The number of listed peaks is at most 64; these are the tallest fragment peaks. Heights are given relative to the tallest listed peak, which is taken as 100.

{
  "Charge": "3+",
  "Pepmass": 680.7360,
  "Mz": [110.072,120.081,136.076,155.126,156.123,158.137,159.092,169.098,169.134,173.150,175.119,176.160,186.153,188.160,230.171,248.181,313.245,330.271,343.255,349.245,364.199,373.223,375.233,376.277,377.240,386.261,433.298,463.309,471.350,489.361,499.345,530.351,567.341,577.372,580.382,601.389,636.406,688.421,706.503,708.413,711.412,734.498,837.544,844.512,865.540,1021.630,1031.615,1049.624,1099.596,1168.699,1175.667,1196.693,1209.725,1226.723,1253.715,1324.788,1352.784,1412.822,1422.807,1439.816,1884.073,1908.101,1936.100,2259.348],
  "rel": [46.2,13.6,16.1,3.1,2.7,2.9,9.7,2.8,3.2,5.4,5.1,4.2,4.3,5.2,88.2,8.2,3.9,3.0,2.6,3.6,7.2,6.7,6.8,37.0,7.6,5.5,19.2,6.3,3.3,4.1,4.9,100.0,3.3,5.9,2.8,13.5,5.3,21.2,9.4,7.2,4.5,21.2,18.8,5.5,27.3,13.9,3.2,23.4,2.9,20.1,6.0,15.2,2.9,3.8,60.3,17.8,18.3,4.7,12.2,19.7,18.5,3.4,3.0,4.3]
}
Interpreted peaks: y1 (376.277), y2 (433.298), y3 (530.351), y4 (601.389), y5 (688.421), y7 (844.512), y10 (1175.667), b1 (377.240), b2 (734.498), b3 (865.540), b5 (1049.624), b6 (1196.693), b7 (1253.715), b8 (1352.784), b9 (1439.816), b5-H2O (1031.615), b9-H2O++ (711.412), a1 (349.245), a2 (706.503), a3 (837.544), a5 (1021.630), a6 (1168.699), a8 (1324.788), internal-AP (169.098), Imm-F (120.081), tag ion (230.171)
Possible peptides:
- [TMT6plex]-FK[TMT6plex]MPSFGVSAPGK[TMT6plex] (confidence 99%)
Mods: a TMT 6/10/11-plex tag on the N-terminus, a TMT 6/10/11-plex tag on K2 and a TMT 6/10/11-plex tag on K13; Elemental formula: C87[13C]12H157N18[15N]3O22S; Theoretical neutral mass: 2039.1846 Da; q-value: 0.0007; Precursor neutral mass: 2039.186 Da

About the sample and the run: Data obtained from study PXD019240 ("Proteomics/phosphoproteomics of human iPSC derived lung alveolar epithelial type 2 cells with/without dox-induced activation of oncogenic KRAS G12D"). The biological source of the sample is Homo sapiens. Experimental condition: strain: iPSC line with NKX2-1 GFP and SFTPC tdTomato reporters; material: iPSC-derived alveolar epithelial type 2 cells; genotype: doxycycline-inducible KRAS G12D in AAVS1; extract: whole proteome; tmt mix: doxycycline vs vehicle. Proteolytic enzyme: trypsin. Measurements were performed with Q Exactive HF-X as the instrument. Processing: isotope clusters collapsed and converted to charge 1; other peaks left as measured.